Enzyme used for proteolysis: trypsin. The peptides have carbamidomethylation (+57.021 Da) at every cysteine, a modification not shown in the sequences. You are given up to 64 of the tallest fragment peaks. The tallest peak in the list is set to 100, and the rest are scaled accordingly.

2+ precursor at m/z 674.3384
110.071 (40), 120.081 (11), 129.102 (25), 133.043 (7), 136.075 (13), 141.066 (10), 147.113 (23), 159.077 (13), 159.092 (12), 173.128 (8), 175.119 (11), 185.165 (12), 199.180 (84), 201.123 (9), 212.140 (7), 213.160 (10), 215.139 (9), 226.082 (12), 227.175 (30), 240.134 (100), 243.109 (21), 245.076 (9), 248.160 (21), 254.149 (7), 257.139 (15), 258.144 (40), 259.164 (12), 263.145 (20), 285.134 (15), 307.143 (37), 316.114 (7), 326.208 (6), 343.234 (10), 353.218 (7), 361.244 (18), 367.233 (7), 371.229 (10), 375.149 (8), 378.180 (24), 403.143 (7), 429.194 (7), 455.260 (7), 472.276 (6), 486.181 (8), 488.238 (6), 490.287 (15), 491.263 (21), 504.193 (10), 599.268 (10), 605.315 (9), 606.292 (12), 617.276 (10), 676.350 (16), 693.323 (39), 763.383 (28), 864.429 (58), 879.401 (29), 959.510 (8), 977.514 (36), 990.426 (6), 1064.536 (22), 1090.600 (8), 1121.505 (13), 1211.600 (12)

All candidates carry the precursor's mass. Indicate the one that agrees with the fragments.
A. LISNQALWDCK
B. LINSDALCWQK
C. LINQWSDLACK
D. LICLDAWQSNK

C: LINQWSDLACK.

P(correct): 0.99
Labelled peaks: a2 at 199.180; y6 at 693.323; y2 at 307.143; b2 at 227.175; y7 at 879.401; y1-H2O at 129.102; y3 at 378.180; y1 at 147.113; y4 at 491.263; y9 at 1121.505; Imm-W at 159.092; y5 at 606.292; Imm-C(cam) at 133.043; y8-NH3 at 990.426
Probably co-isolated: GTVLLTSADELTK (2+), giving b2 at 159.077; y2 at 248.160; b3 at 258.144; y3 at 361.244; b4 at 371.229; y4 at 490.287; y5 at 605.315; y6 at 676.350; y7 at 763.383; y8 at 864.429; y9 at 977.514; y10 at 1090.600